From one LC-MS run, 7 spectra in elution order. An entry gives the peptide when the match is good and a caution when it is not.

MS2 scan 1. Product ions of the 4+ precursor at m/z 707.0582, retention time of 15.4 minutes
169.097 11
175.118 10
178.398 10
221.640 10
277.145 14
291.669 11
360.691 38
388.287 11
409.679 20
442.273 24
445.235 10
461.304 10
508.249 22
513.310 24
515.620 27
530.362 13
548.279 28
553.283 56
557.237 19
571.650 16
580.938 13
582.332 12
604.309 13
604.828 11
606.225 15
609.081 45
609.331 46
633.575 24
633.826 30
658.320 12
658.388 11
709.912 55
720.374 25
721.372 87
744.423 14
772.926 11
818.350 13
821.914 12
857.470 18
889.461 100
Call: (+304.21)-HAS(+79.97)S(+79.97)S(+79.97)PES(+79.97)PK(+304.21)PAPAPGSHR
Certainty: 0.99
Mods: a TMTpro tag on the N-terminus, phosphorylation on S3, phosphorylation on S4, phosphorylation on S5, phosphorylation on S8 and a TMTpro tag on K10; Calculated monoisotopic mass: 2824.2034 Da; Matched intensity: 49%; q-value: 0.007; Order not shown by the fragments: S3-S8, P9-K10, P11-A12, P13-A14, P15-H18
Peak assignments: {"y1": 175.118, "y5": 553.283, "y5^2": 277.145, "y7": 721.372, "y9": 889.461, "y9^2": 445.235, "y11^2": 709.912, "b1": 442.273, "b1^2": 221.640, "b2": 513.310, "y12-H3PO4^2": 744.423, "y14-H3PO4^2": 857.470, "b3-H3PO4": 582.332, "b3-H3PO4^2": 291.669, "internal-PA": 169.097, "internal-PK(+304.21)": 530.362}

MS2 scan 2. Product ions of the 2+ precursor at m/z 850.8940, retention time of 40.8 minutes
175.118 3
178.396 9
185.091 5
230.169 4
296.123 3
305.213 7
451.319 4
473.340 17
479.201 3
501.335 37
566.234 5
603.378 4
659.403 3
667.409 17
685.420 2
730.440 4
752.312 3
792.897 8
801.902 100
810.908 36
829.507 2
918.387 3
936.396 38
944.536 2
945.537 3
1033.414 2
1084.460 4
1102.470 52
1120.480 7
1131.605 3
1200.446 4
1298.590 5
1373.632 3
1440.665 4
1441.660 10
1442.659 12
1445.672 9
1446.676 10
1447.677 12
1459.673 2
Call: (+304.21)-PVPS(+79.97)PSWSGSC(+57.02)R
Certainty: 0.95
Mods: a TMTpro tag on the N-terminus, phosphorylation on S4 and carbamidomethylation on C11; Calculated monoisotopic mass: 1699.7714 Da; Matched intensity: 64%; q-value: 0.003; Order not shown by the fragments: P1-V2, P3-S4, P5-S6, G9-C11
Peak assignments: {"y1": 175.118, "y4": 479.201, "y5": 566.234, "y6": 752.312, "y8": 936.396, "y10": 1200.446, "b2": 501.335, "y8-H2O": 918.387, "y10-H3PO4": 1102.470, "b4-H3PO4": 667.409, "a2": 473.340, "p-H3PO4^2": 801.902, "internal-PS": 185.091, "cleaved tag": 305.213}

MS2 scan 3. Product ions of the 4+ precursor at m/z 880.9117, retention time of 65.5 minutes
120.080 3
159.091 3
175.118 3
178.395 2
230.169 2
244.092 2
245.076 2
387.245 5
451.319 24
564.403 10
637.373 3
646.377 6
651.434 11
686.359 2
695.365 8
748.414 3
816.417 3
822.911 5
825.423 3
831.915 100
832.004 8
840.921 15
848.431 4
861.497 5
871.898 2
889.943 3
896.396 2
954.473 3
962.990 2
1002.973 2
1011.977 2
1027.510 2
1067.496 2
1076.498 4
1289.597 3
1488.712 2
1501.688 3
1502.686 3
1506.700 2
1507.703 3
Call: (+304.21)-K(+304.21)LSS(+79.97)SS(+79.97)EPYEEDEFNDDQSIK(+304.21) as its M+1 isotope
Certainty: 0.15
Lower-ranked matches: (+304.21)-K(+304.21)LSSS(+79.97)S(+79.97)EPYEEDEFNDDQSIK(+304.21) as its M+1 isotope, probability 0.15; (+304.21)-K(+304.21)LS(+79.97)SSS(+79.97)EPYEEDEFNDDQSIK(+304.21) as its M+1 isotope, probability 0.15; (+304.21)-K(+304.21)LSS(+79.97)S(+79.97)SEPYEEDEFNDDQSIK(+304.21) as its M+1 isotope, probability 0.15
The fragments leave the site open.
Peak assignments (best match): {"y1": 451.319, "y2": 564.403, "y3": 651.434, "b7-H3PO4^2": 695.365, "b9-H3PO4^2": 825.423, "b10-H3PO4^2": 889.943, "b11-H3PO4^2": 954.473, "b12-H3PO4^2": 1011.977, "b13-H3PO4^2": 1076.498, "immonium F": 120.080}

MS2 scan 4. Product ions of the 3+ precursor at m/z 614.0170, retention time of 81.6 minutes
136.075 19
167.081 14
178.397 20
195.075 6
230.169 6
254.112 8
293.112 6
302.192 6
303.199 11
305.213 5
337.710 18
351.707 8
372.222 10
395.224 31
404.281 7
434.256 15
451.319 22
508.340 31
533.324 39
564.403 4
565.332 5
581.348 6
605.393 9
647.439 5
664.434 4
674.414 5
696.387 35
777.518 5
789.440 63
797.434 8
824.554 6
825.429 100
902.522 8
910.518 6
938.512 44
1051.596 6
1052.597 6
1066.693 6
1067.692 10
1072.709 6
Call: (+304.21)-EVYELLDS(-18.01)PGK(+304.21)
Certainty: 0.90
Mods: a TMTpro tag on the N-terminus, dehydration on S8 and a TMTpro tag on K11; Calculated monoisotopic mass: 1839.0275 Da; Matched intensity: 80%; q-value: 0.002; Order not shown by the fragments: none
Peak assignments: {"y1": 451.319, "y2": 508.340, "y3": 605.393, "y3^2": 303.199, "y4": 674.414, "y4^2": 337.710, "y5": 789.440, "y5^2": 395.224, "y6": 902.522, "b1": 434.256, "b2": 533.324, "b3": 696.387, "b4": 825.429, "b5": 938.512, "b6": 1051.596, "a4": 797.434, "a5": 910.518, "internal-S(-18.01)P": 167.081, "internal-YE": 293.112, "immonium Y": 136.075, "cleaved tag": 305.213, "b6 M+1": 1052.597}

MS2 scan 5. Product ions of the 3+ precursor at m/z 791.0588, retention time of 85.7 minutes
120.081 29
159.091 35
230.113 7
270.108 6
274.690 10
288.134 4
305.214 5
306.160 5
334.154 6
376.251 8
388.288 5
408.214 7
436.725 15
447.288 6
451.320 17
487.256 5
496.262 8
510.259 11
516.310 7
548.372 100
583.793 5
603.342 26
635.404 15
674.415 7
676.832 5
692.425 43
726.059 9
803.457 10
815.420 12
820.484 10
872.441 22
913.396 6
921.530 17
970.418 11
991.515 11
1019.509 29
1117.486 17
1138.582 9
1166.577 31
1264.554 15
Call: (+304.21)-AASS(+79.97)PDGFFWTQGSPK(+304.21)
Certainty: 0.50
Lower-ranked matches: (+304.21)-AAS(+79.97)SPDGFFWTQGSPK(+304.21), probability 0.45
The fragments leave the site open.
Peak assignments (best match): {"y1": 451.320, "y2": 548.372, "y2^2": 274.690, "y3": 635.404, "y4": 692.425, "y5": 820.484, "y6": 921.530, "b1": 376.251, "b2": 447.288, "b6": 913.396, "b7": 970.418, "b8": 1117.486, "b9": 1264.554, "y4-H2O": 674.415, "y5-NH3": 803.457, "b3-H2O": 516.310, "b4-H3PO4": 603.342, "b6-H3PO4": 815.420, "b7-H3PO4": 872.441, "b8-H3PO4": 1019.509, "b9-H3PO4": 1166.577, "internal-TQ": 230.113, "internal-PDG": 270.108, "internal-WT": 288.134, "internal-FW-CO": 306.160, "internal-FW": 334.154, "immonium F": 120.081, "immonium W": 159.091, "cleaved tag": 305.214}

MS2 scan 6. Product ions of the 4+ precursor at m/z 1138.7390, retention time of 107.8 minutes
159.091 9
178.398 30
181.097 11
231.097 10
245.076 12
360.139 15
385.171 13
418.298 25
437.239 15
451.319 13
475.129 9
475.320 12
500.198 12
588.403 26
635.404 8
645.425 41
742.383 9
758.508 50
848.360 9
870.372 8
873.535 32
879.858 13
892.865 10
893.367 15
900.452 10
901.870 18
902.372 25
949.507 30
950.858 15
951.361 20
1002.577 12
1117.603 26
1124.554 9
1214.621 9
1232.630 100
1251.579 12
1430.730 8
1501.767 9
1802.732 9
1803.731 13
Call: (+304.21)-LGLGIDEDDPTADDTSAAVTEEMPPLEGDDDTS(+79.97)RM(+15.99)EEVD as its M+1 isotope
Certainty: 0.65
Lower-ranked matches: (+304.21)-LGLGIDEDDPTADDTSAAVTEEMPPLEGDDDT(+79.97)SRM(+15.99)EEVD as its M+1 isotope, probability 0.25
The fragments leave the site open.
Peak assignments (best match): {"y16^2": 950.858, "b1": 418.298, "b2": 475.320, "b3": 588.403, "b4": 645.425, "b5": 758.508, "b6": 873.535, "b7": 1002.577, "b8": 1117.603, "b9": 1232.630, "b11": 1430.730, "b12": 1501.767, "y16-H3PO4": 1802.732, "y16-H3PO4^2": 901.870, "b9-H2O": 1214.621, "internal-TE": 231.097, "internal-DE": 245.076, "internal-TEE": 360.139, "internal-DPTA": 385.171, "internal-PPLE": 437.239, "internal-DEDD": 475.129, "internal-PTADD": 500.198, "y16-H3PO4^2 M+1": 902.372, "y16^2 M+1": 951.361, "y16-H3PO4 M+1": 1803.731}

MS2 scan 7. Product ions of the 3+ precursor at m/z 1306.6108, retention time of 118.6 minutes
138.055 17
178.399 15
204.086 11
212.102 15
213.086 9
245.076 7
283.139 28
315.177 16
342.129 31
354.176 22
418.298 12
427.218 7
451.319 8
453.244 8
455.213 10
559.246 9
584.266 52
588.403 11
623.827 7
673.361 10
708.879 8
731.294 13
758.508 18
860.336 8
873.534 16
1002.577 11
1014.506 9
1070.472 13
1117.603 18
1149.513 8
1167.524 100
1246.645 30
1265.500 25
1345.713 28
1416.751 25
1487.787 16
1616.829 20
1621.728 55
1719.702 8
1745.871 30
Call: (+304.21)-LGLGIDEDEVAAEEPNAAVPDEIPPLEGDEDAS(+79.97)R as its M+1 isotope
Certainty: 0.98
Mods: a TMTpro tag on the N-terminus and phosphorylation on S33; Calculated monoisotopic mass: 3915.8111 Da; Matched intensity: 87%; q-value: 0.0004; Order not shown by the fragments: G2-L3, G4-I5, P15-V19, P20-I23, P24-R34
Peak assignments: {"y11": 1265.500, "y15": 1719.702, "b1": 418.298, "b3": 588.403, "b5": 758.508, "b6": 873.534, "b7": 1002.577, "b8": 1117.603, "b9": 1246.645, "b10": 1345.713, "b11": 1416.751, "b12": 1487.787, "b13": 1616.829, "b14": 1745.871, "y3-H3PO4": 315.177, "y5-H3PO4": 559.246, "y7-H3PO4": 731.294, "y8-H3PO4": 860.336, "y10-H3PO4": 1070.472, "y11-H3PO4": 1167.524, "y11-H3PO4^2": 584.266, "y15-H3PO4": 1621.728, "internal-PN": 212.102, "internal-PD": 213.086, "internal-DE": 245.076, "internal-PNA": 283.139, "internal-PDE": 342.129, "internal-PNAA": 354.176, "internal-PNAAV": 453.244, "internal-PDEI": 455.213}

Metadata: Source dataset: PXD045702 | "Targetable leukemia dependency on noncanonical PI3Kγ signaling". Sample organism: Homo sapiens. The study examines the dependency of acute leukemia cells on noncanonical PI3Kγ signaling, including PAK1 as a substrate, and the effects of the PI3Kγ inhibitor eganelisib. These runs are two injections of one TMTpro-18plex multiplexed phosphopeptide-enriched sample, so the conditions are mixed within each run. Experimental condition: extract: phosphopeptide enrichment (Fe-NTA). The digesting enzyme was trypsin. Fragmentation by HCD; spectra measured on Orbitrap Fusion Lumos.